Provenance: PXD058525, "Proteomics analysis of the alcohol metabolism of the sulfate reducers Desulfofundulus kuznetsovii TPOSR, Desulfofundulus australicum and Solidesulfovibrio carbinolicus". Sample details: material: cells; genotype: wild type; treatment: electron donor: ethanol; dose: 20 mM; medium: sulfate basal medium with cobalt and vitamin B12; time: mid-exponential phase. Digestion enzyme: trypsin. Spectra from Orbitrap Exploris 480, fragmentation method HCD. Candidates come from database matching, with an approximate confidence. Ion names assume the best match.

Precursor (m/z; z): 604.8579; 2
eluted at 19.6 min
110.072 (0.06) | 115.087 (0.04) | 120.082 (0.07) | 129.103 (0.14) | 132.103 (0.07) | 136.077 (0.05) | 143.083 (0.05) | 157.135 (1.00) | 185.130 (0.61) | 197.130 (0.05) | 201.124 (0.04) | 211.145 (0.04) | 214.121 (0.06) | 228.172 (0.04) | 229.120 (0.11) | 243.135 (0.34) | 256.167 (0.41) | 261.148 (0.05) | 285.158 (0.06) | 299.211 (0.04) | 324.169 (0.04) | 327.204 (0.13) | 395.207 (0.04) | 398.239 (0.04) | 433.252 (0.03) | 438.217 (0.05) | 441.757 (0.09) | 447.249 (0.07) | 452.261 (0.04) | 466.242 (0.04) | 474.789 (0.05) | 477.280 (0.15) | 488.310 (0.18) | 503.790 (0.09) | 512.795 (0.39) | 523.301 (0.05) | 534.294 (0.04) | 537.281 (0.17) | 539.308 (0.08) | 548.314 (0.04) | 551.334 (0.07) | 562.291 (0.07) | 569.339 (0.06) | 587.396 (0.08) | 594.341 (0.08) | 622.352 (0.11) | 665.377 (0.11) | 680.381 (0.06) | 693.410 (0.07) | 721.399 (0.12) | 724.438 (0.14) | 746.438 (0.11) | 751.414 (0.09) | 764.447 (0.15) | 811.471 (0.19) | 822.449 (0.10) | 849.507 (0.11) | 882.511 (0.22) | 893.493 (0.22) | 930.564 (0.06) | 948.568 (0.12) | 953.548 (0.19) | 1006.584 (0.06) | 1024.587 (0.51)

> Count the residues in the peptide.
Peptide length = 12 residues.

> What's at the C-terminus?
L/I, that is, leucine or isoleucine.

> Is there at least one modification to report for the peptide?
None.

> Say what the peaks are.
132.103 y1 +L
261.148 y2 +E
488.310 y4 +KV
724.438 y6 +HV
811.471 y7 +S
882.511 y8 +A
441.757 y8++
953.548 y9 +A
477.280 y9++
1024.587 y10 +A
512.795 y10++
569.339 y11++ +I
185.130 b2 +AI
256.167 b3 +A
327.204 b4 +A
398.239 b5 +A
721.399 b8 +SHV
849.507 b9 +K
948.568 b10 +V
474.789 b10++
539.308 b11++ +E
243.135 y2-H2O
1006.584 y10-H2O
503.790 y10-H2O++
930.564 b10-H2O
157.135 a2
228.172 a3
299.211 a4
693.410 a8
115.087 int AA-CO
143.083 int AA
201.124 int VE-CO
214.121 int AAA
229.120 int VE
324.169 int SHV
395.207 int ASHV
452.261 int SHVK
110.072 imm. H

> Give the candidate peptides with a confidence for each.
  AIAAASHVKVEL (99%)

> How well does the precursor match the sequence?
The calculated value is m/z 604.8535, and the resulting error is +7.3 ppm.

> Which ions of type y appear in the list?
y1, y2, y4, y6, y7, y8, y9, y10 and y11.

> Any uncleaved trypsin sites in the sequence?
Missed cleavage count: 1; located after K9.

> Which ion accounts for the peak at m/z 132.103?
m/z 132.103 is due to y1, that is, the last residue (L), charge 1+.